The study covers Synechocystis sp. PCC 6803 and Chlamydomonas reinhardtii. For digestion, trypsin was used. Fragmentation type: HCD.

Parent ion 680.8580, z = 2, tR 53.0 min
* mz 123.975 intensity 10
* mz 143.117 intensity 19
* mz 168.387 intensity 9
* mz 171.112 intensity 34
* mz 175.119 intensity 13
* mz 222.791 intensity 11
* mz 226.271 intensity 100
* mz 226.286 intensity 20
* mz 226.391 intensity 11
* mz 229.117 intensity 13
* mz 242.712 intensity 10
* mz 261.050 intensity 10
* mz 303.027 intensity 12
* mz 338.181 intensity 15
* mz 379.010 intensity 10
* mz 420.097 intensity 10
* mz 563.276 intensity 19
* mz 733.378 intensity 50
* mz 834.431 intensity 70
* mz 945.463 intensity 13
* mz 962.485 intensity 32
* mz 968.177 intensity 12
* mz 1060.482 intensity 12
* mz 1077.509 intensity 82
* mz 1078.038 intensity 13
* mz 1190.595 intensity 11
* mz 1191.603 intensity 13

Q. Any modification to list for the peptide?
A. No, nothing to report.

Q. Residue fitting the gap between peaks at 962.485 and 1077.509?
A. Peak-to-peak difference 115.024; matches aspartate (D), residue mass 115.027.

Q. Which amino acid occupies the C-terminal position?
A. That is arginine (R).

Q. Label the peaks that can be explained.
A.
* 175.119 = y1 +R
* 563.276 = y5
* 733.378 = y7 +GI
* 834.431 = y8 +T
* 962.485 = y9 +Q
* 1077.509 = y10 +D
* 1190.595 = y11 +I
* 171.112 = b2 +VA
* 945.463 = y9-NH3
* 1060.482 = y10-NH3
* 143.117 = a2
* 229.117 = internal-ID
* 1191.603 = y11 13C

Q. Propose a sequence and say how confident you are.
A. VAIDQTGIATTDR (confidence 0.99)

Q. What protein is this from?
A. Peptidase M11 gametolysin domain-containing protein (CHLRE_03g144564v5, A8J363, Chlamydomonas reinhardtii), residues 525 to 537.

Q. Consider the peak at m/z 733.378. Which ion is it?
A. m/z 733.378 is assigned as y7, that is, the last 7 residues (GIATTDR), charge 1+.

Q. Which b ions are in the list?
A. b2.